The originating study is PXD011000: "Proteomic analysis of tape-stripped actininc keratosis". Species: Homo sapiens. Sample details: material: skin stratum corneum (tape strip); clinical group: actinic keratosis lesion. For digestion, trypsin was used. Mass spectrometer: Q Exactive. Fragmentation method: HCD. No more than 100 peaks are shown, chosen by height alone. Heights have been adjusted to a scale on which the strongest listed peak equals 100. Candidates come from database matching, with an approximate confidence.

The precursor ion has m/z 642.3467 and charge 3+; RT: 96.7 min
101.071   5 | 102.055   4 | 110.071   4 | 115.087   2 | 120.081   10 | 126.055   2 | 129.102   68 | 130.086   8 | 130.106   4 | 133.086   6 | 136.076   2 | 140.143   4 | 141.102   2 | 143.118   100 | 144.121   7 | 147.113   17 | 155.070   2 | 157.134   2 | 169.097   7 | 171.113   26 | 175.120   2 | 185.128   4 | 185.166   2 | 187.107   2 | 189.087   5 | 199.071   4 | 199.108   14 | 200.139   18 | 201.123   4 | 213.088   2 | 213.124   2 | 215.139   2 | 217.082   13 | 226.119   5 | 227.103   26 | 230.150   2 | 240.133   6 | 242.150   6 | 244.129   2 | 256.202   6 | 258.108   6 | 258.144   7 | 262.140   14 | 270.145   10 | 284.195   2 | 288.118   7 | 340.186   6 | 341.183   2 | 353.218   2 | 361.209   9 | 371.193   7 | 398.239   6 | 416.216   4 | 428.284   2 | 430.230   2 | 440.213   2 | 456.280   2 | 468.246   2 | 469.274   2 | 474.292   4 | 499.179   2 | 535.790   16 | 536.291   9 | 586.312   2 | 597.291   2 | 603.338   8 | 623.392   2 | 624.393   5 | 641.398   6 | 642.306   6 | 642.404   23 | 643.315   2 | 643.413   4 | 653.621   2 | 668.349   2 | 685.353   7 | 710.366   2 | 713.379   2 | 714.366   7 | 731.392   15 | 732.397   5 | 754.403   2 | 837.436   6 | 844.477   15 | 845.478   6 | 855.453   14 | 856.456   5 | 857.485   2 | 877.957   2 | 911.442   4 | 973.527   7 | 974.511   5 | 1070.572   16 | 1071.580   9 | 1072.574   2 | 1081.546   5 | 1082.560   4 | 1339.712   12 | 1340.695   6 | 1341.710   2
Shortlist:
#1 GLSEAKPATPEIQEIVDK | secure, 99%
Modified residues: none | Formula: C84H141N21O30 | Monoisotopic mass: 1924.0153 Da | Backbone bonds with an ion: 13 of 17 | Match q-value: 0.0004 | From protein: Cystatin-A (CSTA, P01040) | Residues: 5-22 | Specificity: one end was not made by the enzyme | Order taken from the database: G1-L2, E4-K6, P7-A8
Explained peaks:
m/z 101.071: Q immonium
m/z 102.055: E immonium
m/z 129.102: y1-H2O
m/z 130.086: y1-NH3
m/z 130.106: y1-H2O 13C
m/z 141.102: internal PA-CO
m/z 143.118: a2
m/z 144.121: a2 13C
m/z 147.113: y1
m/z 169.097: internal PA
m/z 171.113: b2
m/z 189.087: internal SE-CO
m/z 199.071: internal SE-H2O
m/z 199.108: internal TP
m/z 200.139: internal AK
m/z 201.123: internal LS
m/z 217.082: internal SE
m/z 227.103: internal PE
m/z 230.150: a3
m/z 240.133: b3-H2O
m/z 242.150: internal IQ
m/z 244.129: y2-H2O
m/z 258.108: internal QE
m/z 258.144: b3
m/z 262.140: y2
m/z 270.145: internal PAT
m/z 288.118: internal SEA
m/z 340.186: internal PEI
m/z 361.209: y3
m/z 371.193: internal EIQ
m/z 398.239: internal KPAT
m/z 416.216: internal SEAK
m/z 440.213: b5-H2O
m/z 456.280: y4-H2O
m/z 468.246: b10-NH3++
m/z 474.292: y4
m/z 535.790: y9++
m/z 536.291: y9++ 13C
m/z 586.312: b6
m/z 597.291: internal PEIQE
m/z 603.338: y5
m/z 713.379: y6-H2O
m/z 714.366: y6-NH3
m/z 731.392: y6
m/z 732.397: y6 13C
m/z 754.403: b8
m/z 837.436: b9-H2O
m/z 844.477: y7
m/z 845.478: y7 13C
m/z 855.453: b9
m/z 856.456: b9 13C
m/z 877.957: y16++
m/z 973.527: y8
m/z 1070.572: y9
m/z 1071.580: y9 13C
m/z 1081.546: b11
m/z 1339.712: y12